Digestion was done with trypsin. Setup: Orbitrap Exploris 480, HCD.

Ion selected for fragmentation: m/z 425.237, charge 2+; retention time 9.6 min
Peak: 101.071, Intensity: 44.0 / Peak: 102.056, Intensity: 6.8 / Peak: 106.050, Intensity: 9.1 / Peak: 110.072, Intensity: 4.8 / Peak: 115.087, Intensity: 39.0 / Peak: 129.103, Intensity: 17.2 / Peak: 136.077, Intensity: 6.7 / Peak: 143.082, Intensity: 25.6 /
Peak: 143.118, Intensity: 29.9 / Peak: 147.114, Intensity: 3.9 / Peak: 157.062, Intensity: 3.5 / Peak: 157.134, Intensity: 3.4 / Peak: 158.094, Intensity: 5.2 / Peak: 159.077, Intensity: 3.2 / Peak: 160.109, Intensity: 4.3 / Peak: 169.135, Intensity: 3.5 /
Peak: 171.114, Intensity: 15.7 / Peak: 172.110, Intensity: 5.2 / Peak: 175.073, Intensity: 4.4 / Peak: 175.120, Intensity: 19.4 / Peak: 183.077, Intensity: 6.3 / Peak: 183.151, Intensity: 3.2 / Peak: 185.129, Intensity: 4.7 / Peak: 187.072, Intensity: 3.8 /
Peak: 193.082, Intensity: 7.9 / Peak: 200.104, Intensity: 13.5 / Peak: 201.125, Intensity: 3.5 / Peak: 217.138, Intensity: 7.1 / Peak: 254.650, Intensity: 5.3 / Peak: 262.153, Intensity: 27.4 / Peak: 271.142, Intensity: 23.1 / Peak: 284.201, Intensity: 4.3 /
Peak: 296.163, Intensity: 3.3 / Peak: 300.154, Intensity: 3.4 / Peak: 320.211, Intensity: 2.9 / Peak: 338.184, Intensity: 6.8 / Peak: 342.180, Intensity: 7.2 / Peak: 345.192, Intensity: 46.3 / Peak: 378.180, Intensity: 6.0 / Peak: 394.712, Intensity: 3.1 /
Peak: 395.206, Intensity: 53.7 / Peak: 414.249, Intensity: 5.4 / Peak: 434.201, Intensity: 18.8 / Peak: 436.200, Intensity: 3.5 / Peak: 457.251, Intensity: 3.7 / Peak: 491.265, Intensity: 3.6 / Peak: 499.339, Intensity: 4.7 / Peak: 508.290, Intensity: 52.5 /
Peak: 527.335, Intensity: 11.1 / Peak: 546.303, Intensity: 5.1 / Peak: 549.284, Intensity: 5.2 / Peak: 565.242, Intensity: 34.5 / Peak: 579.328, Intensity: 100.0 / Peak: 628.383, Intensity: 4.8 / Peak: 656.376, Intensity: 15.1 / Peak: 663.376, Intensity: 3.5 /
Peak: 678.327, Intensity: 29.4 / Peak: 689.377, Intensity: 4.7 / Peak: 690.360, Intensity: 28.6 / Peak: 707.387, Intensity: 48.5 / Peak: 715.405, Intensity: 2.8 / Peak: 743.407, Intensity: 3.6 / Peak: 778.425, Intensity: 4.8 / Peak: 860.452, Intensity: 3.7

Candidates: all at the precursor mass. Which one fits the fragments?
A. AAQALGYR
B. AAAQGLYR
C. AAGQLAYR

Choice A, AAQALGYR.

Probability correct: 99%
Fragment annotation: 175.120 is y1, 338.184 is y2, 395.206 is y3, 508.290 is y4, 254.650 is y4 2+, 579.328 is y5, 707.387 is y6, 778.425 is y7, 143.082 is b2, 271.142 is b3, 342.180 is b4, 158.094 is y1-NH3, 378.180 is y3-NH3, 491.265 is y4-NH3, 690.360 is y6-NH3, 115.087 is a2, 157.134 is internal-AL-CO, 172.110 is internal-AQ-CO, 185.129 is internal-AL, 200.104 is internal-AQ, 101.071 is imm(Q), 136.077 is imm(Y)
Another precursor seems to contribute: AVIMGDSR, charge 2, m/z 424.72; its peaks: 171.114 is b2, 262.153 is y2, 284.201 is b3, 434.201 is y4, 565.242 is y5, 678.327 is y6